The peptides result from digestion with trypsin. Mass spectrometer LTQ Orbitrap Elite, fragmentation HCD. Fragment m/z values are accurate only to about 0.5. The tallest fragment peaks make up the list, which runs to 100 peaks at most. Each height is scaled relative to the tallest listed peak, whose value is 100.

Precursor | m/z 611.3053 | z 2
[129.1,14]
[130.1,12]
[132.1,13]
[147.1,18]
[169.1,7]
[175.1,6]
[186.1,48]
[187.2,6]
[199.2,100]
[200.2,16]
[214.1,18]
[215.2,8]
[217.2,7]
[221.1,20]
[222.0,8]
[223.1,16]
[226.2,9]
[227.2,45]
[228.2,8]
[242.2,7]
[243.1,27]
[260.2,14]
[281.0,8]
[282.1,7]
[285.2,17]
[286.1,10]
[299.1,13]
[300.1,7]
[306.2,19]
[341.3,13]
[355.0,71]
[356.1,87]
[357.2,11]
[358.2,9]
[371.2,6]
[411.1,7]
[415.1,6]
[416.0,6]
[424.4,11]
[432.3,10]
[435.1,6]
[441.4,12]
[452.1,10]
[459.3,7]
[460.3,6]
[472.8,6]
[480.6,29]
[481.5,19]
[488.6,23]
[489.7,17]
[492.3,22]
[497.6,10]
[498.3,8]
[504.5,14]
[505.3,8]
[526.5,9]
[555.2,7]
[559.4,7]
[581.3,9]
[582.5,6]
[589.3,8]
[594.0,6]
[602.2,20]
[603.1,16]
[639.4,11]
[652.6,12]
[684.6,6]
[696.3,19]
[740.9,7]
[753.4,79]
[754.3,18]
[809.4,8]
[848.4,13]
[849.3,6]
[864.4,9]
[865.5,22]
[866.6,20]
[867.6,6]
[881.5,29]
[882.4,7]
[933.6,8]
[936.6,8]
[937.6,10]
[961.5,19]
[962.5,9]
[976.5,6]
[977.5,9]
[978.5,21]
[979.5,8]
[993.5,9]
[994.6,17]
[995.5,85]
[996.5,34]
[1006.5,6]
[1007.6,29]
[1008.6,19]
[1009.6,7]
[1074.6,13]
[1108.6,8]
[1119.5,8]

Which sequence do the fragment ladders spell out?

With m/z 611.3053 and charge 2+, the precursor has a neutral mass of 1220.596 Da.

The y series is read from the C-terminus and starts from water plus a proton (19.018):
y1 175.1: +156.1 = R
y2 306.2: +131.1 = M
y3 435.1: +128.9 = E
y4 492.3: +57.2 = G
y5 639.4: +147.1 = F
y6 696.3: +56.9 = G
y7 753.4: +57.1 = G
y8 881.5: +128.1 = K/Q
y9 995.5: +114.0 = N
y10 1108.6: +113.1 = L/I
Step from the final y ion to the whole peptide (MH+): 113.0 = L/I

b series (read from the N-terminus; start 1.007, a proton):
b2 227.2: +226.2 = a gap consistent with E + P, or L/I + L/I
b3 341.3: +114.1 = N
b5 526.5: +185.2 = a gap consistent with A + N, or G + K/Q

LINQGGFGEMR is the matched peptide, and its calculated mass is 1220.597 Da. Telling L from I or K from Q takes more than these masses.

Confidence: high
Fragment annotation: {"175.1": "y1", "306.2": "y2", "435.1": "y3", "492.3": "y4", "639.4": "y5", "696.3": "y6", "753.4": "y7", "881.5": "y8", "995.5": "y9", "1108.6": "y10", "227.2": "b2", "341.3": "b3", "526.5": "b5", "977.5": "y9-H2O", "978.5": "y9-NH3", "199.2": "a2", "441.4": "a4 or y8^2", "754.3": "y7 isotope", "882.4": "y8 isotope", "979.5": "y9-NH3 isotope", "996.5": "y9 isotope"}